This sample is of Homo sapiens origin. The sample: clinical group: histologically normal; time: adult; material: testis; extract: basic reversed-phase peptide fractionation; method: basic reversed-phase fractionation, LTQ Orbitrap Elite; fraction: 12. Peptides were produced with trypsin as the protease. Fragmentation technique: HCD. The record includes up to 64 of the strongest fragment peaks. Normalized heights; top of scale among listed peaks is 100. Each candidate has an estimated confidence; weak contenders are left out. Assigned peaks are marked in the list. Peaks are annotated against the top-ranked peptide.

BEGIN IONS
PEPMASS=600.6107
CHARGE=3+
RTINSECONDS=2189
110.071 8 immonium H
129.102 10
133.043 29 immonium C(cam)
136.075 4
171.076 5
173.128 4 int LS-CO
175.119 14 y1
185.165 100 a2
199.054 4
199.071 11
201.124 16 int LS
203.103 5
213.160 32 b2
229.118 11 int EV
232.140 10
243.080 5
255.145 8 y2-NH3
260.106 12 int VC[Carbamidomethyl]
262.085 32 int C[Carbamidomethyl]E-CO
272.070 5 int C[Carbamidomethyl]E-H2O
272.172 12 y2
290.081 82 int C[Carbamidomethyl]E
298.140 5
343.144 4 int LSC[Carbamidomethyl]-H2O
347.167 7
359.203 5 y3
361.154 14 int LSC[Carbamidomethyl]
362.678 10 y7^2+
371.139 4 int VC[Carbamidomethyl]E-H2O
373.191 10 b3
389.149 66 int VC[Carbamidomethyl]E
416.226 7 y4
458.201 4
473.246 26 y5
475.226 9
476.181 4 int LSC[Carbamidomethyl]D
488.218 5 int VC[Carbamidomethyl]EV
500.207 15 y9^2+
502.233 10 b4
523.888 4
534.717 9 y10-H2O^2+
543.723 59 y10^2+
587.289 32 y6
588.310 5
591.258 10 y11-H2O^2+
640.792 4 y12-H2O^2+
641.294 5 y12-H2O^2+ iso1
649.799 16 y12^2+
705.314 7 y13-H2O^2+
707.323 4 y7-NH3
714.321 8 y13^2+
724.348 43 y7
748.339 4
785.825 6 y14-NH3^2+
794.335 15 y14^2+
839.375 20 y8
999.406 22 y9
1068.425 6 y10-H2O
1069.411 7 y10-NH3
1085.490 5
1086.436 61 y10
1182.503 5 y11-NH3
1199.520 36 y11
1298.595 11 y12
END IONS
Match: IVC[Carbamidomethyl]EVLSC[Carbamidomethyl]DHNGGSPR, 0.99
PTMs: carbamidomethylation on C3 and carbamidomethylation on C8; Elemental formula: C72H118N24O26S2; Explained intensity: 90%; Bond coverage: 14 of 15; Protein match: Ropporin-1A (ROPN1, Q9HAT0); Species: Homo sapiens